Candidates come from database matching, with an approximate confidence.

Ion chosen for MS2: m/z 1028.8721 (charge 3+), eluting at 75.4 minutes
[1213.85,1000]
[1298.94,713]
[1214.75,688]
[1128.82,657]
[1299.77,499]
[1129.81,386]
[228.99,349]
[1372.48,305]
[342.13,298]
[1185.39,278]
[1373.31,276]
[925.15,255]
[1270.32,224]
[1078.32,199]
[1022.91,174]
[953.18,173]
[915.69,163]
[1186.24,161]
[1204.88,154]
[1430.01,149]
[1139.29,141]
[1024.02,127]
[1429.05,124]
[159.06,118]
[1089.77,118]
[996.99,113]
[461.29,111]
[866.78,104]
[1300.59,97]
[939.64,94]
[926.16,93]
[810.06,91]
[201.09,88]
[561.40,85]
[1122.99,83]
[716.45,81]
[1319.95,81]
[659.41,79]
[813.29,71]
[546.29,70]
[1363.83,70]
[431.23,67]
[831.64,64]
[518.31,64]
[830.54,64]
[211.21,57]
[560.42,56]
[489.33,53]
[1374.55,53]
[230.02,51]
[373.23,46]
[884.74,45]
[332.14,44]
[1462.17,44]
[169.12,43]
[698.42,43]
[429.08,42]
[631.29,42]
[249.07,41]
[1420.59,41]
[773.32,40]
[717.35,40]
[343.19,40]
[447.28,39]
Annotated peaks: 373.23 -> y3 +PEK, 561.40 -> y5 +TS, 996.99 -> y18++, 1078.32 -> y19++ +Y, 1128.82 -> y20++ +T, 1185.39 -> y21++ +I, 1213.85 -> y22++ +G, 1270.32 -> y23++ +L, 1298.94 -> y24++ +G, 1372.48 -> y25++ +F, 1429.05 -> y26++ +L, 953.18 -> y26+++, 228.99 -> b2 +VE, 342.13 -> b3 +L, 489.33 -> b4 +F, 546.29 -> b5 +G, 659.41 -> b6 +L, 716.45 -> b7 +G, 830.54 -> y15-H2O++, 211.21 -> b2-H2O, 698.42 -> b7-H2O, 201.09 -> a2, 461.29 -> a4, 518.31 -> a5, 631.29 -> a6, 1204.88 -> y22-H2O++ or b22++, 1022.91 -> parent-H2O+++, 717.35 -> b7 13C
First choice: VELFGLGITYDQASTKELITTKDTSPEK
Conf.: 90%
Mods: none; Theoretical neutral mass: 3083.5914 Da; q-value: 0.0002; Protein: Microtubule-associated protein 2 (Map2, P20357); Residues: 989-1016; Measured neutral mass: 3083.594 Da; Order not fixed by the main ion series: V1-E2, D11-D23, T24-S25, P26-K28

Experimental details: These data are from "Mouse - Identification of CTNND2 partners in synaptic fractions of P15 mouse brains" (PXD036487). The material is from Mus musculus. Experimental condition: strain: Swiss; material: brain synaptic membrane fraction; time: postnatal day 15. Digestion was done with trypsin. Run on Orbitrap Fusion, fragmented with HCD. Fragments were measured at unit resolution, so match them within 0.5 m/z.